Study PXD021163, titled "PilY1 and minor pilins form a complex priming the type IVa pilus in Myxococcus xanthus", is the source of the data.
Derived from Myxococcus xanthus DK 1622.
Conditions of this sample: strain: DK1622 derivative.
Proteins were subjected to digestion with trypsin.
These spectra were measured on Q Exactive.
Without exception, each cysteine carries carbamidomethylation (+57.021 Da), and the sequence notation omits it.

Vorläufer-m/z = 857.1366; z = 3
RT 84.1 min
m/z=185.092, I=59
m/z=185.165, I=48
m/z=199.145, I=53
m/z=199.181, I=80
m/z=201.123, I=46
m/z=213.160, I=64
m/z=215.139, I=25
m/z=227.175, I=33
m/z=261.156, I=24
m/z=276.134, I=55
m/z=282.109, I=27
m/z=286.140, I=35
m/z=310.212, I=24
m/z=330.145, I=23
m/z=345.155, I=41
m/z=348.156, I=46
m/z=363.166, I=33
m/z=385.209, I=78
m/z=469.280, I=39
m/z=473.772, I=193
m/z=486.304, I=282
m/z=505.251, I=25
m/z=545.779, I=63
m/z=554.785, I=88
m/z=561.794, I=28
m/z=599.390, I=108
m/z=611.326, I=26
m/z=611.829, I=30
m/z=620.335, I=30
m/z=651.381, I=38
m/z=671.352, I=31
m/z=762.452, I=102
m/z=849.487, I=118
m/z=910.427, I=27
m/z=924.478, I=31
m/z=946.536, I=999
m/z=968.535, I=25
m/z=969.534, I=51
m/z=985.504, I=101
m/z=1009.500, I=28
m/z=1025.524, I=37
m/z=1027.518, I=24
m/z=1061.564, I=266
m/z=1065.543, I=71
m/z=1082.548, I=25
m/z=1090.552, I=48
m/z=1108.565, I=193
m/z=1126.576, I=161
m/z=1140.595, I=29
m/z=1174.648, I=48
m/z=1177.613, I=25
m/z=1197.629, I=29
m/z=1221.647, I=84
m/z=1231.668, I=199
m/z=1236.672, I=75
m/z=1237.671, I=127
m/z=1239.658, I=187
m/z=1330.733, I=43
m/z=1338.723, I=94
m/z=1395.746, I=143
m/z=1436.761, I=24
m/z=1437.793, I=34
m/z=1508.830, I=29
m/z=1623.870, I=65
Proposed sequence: VVTTLHGTDTTLVGIDPSYLPITR (confidence 0.99)
Elemental formula: C115H189N29O37
Share of listed intensity explained: 78%
Bonds covered: 14 of 23
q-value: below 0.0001
Measured neutral mass: 2568.388 Da
Fragment annotation: 946.536 = y8 | 486.304 = y4 | 1061.564 = y9 | 1231.668 = y11 | 1108.565 = b11-H2O | 473.772 = y8(2+) | 1239.658 = b12 | 1126.576 = b11 | 1395.746 = b14 | 849.487 = y7 | 599.390 = y5 | 762.452 = y6 | 1338.723 = b13 | 554.785 = b11-H2O(2+) | 1221.647 = b12-H2O | 385.209 = int. VGID | 1623.870 = b16 | 213.160 = int. LV | 185.092 = int. PS | 199.145 = b2 | 1174.648 = y10 | 185.165 = int. LV-CO | 201.123 = int. VT | 348.156 = int. PSY | 1330.733 = y12 | 469.280 = y4-NH3 | 651.381 = b6 | 1025.524 = b10 | 286.140 = int. GID | 924.478 = b9 | 620.335 = b12(2+) | 611.829 = b12-H2O(2+) iso1 | 1508.830 = b15 | 611.326 = b12-H2O(2+) | 215.139 = int. TL | 1177.613 = y22-NH3(2+) | 330.145 = int. PSY-H2O